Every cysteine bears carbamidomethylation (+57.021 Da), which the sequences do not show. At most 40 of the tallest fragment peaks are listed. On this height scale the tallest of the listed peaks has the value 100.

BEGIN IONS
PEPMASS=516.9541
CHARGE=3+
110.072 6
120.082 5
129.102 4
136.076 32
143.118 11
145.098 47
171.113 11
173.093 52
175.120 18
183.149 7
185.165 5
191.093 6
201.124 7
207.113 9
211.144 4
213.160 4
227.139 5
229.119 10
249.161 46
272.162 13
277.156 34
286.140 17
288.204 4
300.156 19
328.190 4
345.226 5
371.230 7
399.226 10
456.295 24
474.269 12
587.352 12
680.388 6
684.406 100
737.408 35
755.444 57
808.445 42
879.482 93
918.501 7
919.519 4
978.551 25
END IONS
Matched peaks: y1 at 175.12, y2 at 288.20, y4 at 456.30, y6 at 680.39, y7 at 737.41, y8 at 808.45, y9 at 879.48, y10 at 978.55, b2 at 173.09, b3 at 272.16, a2 at 145.10, internal AV-28 at 143.12, internal AV at 171.11, internal LV-28 at 185.17, internal DL-28 at 201.12, internal LV at 213.16, internal DL at 229.12, internal VAD at 286.14, internal ADL at 300.16, internal DLV at 328.19, internal VADL at 399.23, Imm-H at 110.07
Top candidate: TAVADLVAAGSHPAIR
Confidence: 0.99
Formula: C67H113N21O21
Theoretical neutral mass: 1547.8420 Da
Backbone bonds with an ion: 10 of 15
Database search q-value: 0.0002
Taxon: Streptomyces rimosus
Observed mass: 1547.840 Da
Order not fixed by the main ion series: T1-A2, A4-L6, S11-H12, P13-A14

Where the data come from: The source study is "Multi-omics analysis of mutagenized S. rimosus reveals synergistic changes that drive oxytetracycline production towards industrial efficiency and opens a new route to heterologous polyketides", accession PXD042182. Material from Streptomyces rimosus subsp. rimosus was analysed. The peptides result from digestion with trypsin. Which instrument? Q Exactive HF. Charge deconvolution was applied to those fragments whose charge was readable.